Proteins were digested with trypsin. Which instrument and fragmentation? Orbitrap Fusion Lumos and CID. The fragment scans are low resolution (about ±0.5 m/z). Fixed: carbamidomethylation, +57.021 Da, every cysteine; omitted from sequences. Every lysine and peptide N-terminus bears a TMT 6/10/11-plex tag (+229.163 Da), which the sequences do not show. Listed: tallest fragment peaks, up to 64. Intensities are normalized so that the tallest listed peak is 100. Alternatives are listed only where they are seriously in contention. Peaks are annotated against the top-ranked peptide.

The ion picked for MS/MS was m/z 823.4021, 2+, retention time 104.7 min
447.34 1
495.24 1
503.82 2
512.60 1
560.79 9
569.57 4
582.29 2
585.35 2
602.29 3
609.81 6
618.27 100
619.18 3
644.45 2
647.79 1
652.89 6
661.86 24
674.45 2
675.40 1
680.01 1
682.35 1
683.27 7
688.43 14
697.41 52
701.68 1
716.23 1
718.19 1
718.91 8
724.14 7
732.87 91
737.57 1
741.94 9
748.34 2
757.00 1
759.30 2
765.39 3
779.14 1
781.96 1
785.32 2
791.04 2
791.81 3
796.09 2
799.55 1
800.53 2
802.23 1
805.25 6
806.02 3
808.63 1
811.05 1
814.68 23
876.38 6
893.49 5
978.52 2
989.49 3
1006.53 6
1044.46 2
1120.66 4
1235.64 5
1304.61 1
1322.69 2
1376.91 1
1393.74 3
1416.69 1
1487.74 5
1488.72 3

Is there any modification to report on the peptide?
Modifications to report: none.

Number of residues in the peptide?
12 amino acid residues.

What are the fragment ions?
618.27 (b8^2), 732.87 (b11^2), 697.41 (b10^2), 661.86 (b9^2), 814.68 (prec-18^2), 688.43 (b10-18^2), 560.79 (b7^2), 876.38 (b5-17), 1006.53 (b6), 1235.64 (b8), 893.49 (b5), 1120.66 (b7), 1393.74 (b10), 602.29 (b3), 765.39 (b4), 989.49 (b6-17), 748.34 (b4-17), 503.82 (b6^2), 1322.69 (b9)

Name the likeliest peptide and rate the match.
SREYQLNDSAAY, 99%

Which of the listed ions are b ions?
b3, b4, b5, b6, b7, b8, b9, b10 and b11.